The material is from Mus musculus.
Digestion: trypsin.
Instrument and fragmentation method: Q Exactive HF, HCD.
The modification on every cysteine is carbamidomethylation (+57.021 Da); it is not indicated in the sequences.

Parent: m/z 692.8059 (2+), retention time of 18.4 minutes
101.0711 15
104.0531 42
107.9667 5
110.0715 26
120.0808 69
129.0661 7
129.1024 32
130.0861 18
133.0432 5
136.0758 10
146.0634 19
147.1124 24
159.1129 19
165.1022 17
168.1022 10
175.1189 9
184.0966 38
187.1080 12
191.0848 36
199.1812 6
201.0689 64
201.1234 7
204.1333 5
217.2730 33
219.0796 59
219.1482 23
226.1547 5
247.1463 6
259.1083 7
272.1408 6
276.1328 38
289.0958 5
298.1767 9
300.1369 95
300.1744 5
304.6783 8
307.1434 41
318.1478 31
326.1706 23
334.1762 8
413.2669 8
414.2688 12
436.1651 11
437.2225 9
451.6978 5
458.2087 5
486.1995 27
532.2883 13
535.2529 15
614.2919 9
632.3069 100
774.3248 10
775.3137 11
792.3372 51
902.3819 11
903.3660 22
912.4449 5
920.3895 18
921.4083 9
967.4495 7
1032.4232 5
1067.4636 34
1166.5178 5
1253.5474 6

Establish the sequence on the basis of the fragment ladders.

A precursor at m/z 692.8059 with charge 2+ means a neutral mass of 1383.597 Da.

Stepping through the y ions from the C-terminus, beginning from water plus a proton (19.018):
y1 147.1124: +128.0946 = K
y2 307.1434: +160.0310 = C(+57.02)
y ion 535.2529: +228.1095 = perhaps D + L/I, or E + V, or M + P (order unknown)
y ion 632.3069: +97.0540 = P
y ion 792.3372: +160.0303 = C(+57.02)
y ion 920.3895: +128.0523 = Q
y ion 1067.4636: +147.0741 = F
Step from the final y ion to the whole peptide (MH+): 317.14 = a gap that this step does not resolve

For the b series, read from the N-terminus and start from a proton (1.007):
b2 219.0796: +218.0723 = perhaps A + M(+15.99), or M + S (order unknown)
b3 318.1478: +99.0682 = V

Together the steps give [218.0723]VFQCP[228.1095]CK, with each open stretch written as its mass.

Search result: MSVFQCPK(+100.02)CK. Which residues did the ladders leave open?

218.0723 = MS (calculated 218.073)
228.1095 = K(+100.02) (calculated 228.111)
Total: 1383.599 Da calculated, 1383.597 Da from the precursor.

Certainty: probable
Fragment assignments: 101.0711 is imm Q, 104.0531 is imm M, 120.0808 is imm F, 129.1024 is y_1-H2O, 130.0861 is y_1-NH3, 133.0432 is imm C(cam), 147.1124 is y_1, 159.1129 is int SV-CO, 187.1080 is int SV, 191.0848 is a_2, 201.0689 is b_2-H2O, 219.0796 is b_2, 219.1482 is int VF-CO, 247.1463 is int VF, 276.1328 is int FQ, 289.0958 is int QC, 298.1767 is int PK(+100.02)-CO, 300.1369 is b_3-H2O, 307.1434 is y_2, 318.1478 is b_3, 326.1706 is int PK(+100.02), 334.1762 is int SVF, 436.1651 is int FQC, 486.1995 is int CPK(+100.02), 535.2529 is y_3, 614.2919 is y_4-H2O, 632.3069 is y_4, 775.3137 is y_5-NH3, 792.3372 is y_5, 903.3660 is y_6-NH3, 920.3895 is y_6, 1067.4636 is y_7